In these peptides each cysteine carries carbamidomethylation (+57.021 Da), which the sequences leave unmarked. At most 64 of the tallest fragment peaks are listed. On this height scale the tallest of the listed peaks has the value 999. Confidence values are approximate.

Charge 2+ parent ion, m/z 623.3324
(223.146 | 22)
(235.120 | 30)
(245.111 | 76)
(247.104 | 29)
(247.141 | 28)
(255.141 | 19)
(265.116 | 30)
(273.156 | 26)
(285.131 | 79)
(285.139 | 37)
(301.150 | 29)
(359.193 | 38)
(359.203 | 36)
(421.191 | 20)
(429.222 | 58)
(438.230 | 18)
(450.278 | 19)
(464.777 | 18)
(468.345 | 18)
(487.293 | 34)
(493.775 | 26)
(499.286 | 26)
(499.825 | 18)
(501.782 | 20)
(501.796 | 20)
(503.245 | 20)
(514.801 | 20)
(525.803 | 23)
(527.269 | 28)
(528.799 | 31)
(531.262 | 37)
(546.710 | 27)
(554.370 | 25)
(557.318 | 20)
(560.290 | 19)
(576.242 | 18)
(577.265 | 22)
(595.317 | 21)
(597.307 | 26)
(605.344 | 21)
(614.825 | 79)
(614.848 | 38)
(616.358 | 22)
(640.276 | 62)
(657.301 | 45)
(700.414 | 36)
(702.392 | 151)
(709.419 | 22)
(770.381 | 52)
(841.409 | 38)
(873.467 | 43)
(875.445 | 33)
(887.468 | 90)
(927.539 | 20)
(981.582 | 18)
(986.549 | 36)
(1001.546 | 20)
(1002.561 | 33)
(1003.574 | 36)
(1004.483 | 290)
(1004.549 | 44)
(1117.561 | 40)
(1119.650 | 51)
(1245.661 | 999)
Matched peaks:
| m/z | ion |
|---|---|
| 245.111 | y2 |
| 657.301 | y5 |
| 770.381 | y6 |
| 841.409 | y7 |
| 1004.483 | y8 |
| 1117.561 | y9 |
| 1001.546 | b8 |
| 640.276 | y5-NH3 |
| 700.414 | b6-NH3 |
| 614.825 | p-NH3^2+ |
| 1245.661 | p |
Interpretation: KIYALQFHPE - very strong, 99%
Elemental formula: C60H88N14O15; Theoretical neutral mass: 1244.6554 Da; Share of listed intensity explained: 51%; Backbone bonds with an ion: 6 of 9; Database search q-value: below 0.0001; Neutral mass: 1244.650 Da; Peptide ends: one end was not made by the enzyme; Residues the ladder does not order: Q6-H8, P9-E10

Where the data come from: In terms of species, the sample is from Caulobacter vibrioides NA1000. Sample conditions: strain: NA1000; medium: PYE. Cleaved with trypsin. Mass spectrometer used: timsTOF Pro.